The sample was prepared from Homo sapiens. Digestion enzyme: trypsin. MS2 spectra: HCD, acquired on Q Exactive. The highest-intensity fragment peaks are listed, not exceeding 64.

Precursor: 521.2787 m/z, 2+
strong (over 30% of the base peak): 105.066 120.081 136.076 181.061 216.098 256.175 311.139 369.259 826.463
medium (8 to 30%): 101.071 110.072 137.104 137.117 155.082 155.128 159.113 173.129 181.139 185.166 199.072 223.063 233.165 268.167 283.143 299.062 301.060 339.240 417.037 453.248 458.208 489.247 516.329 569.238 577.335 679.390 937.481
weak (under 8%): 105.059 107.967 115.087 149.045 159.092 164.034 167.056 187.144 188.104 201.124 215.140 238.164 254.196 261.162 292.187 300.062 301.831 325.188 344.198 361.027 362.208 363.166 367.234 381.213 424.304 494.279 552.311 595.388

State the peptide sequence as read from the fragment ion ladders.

For the precursor at m/z 521.2787 in charge state 2+, the neutral mass is 1040.543 Da.

The y series goes from the C-terminus, and its starting value is water plus a proton (19.018):
y1 155.128: +136.110 = K(+8.01)
y2 256.175: +101.047 = T
y3 369.259: +113.084 = L/I
y4 516.329: +147.070 = F
y5 679.390: +163.061 = Y
y6 826.463: +147.073 = F
Taking the last y ion from MH+ leaves 215.09 = a gap consistent with N + T, or Q + S

The b series is read from the N-terminus and starts from a proton (1.007):
b2 216.098: +215.091 = a gap consistent with N + T, or Q + S
b3 363.166: +147.068 = F

These singly charged ions give only part of the sequence: {215.091}FYFLTK[+8.0142]. I and L are not distinguished.

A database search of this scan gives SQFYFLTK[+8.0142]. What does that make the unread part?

SQ weighs 215.091, for the gap of 215.091.
Peptide mass: 1040.542 Da (calculated).

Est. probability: 99%
Peaks accounted for: {"101.071": "immonium Q", "120.081": "immonium F", "136.076": "immonium Y", "137.117": "y1-H2O", "155.128": "y1", "187.144": "int. LT-CO", "188.104": "a2", "199.072": "b2-NH3", "215.140": "int. LT", "216.098": "b2", "233.165": "int. FL-CO", "238.164": "y2-H2O", "256.175": "y2", "261.162": "int. FL", "283.143": "int. FY-CO", "311.139": "int. FY", "344.198": "int. FLT-H2O", "362.208": "int. FLT", "363.166": "b3", "369.259": "y3", "458.208": "int. FYF", "516.329": "y4", "679.390": "y5", "826.463": "y6"}